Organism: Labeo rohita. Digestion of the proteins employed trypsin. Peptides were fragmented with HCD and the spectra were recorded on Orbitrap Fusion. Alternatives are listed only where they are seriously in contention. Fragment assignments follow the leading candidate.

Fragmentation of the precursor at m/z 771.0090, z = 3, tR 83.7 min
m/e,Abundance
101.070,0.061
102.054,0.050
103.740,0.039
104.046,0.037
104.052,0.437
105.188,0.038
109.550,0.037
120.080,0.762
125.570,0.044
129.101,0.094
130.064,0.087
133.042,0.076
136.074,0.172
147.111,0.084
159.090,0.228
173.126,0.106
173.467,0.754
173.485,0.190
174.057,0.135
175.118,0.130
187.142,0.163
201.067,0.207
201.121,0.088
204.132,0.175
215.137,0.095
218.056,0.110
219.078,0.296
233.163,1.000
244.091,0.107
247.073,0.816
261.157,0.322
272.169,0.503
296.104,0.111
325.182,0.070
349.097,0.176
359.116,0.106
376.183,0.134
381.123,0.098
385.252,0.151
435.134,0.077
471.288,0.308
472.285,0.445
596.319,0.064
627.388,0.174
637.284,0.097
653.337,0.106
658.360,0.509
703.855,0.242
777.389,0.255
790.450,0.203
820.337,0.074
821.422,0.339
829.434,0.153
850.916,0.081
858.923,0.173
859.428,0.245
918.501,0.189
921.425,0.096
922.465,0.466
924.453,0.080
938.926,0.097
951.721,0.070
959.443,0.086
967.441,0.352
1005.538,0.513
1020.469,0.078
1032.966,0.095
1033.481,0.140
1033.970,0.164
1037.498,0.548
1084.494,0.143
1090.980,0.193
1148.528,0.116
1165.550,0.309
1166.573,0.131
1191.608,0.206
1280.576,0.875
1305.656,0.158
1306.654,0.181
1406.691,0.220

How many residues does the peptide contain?
19 residues long.

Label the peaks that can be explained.
101.070 (immonium Q), 104.052 (immonium M), 120.080 (immonium F), 129.101 (y1-H2O), 133.042 (immonium C(cam)), 136.074 (immonium Y), 147.111 (y1), 159.090 (immonium W), 204.132 (y2), 219.078 (a2), 247.073 (b2), 325.182 (internal-PGIG), 349.097 (internal-MGC[Carbamidomethyl]), 435.134 (b4), 471.288 (y5), 596.319 (y10++), 627.388 (y6), 653.337 (y11++), 703.855 (y12++), 777.389 (y13++), 790.450 (y7), 858.923 (y14++), 859.428 (y14++ isotope), 918.501 (y8), 938.926 (y15++), 967.441 (y16++), 1005.538 (y9), 1032.966 (y17++), 1191.608 (y10), 1305.656 (y11), 1306.654 (y11 isotope), 1406.691 (y12)

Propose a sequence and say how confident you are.
MDMGC[Carbamidomethyl]YFTNWSQYRPGIGK
Confidence in the match: 99%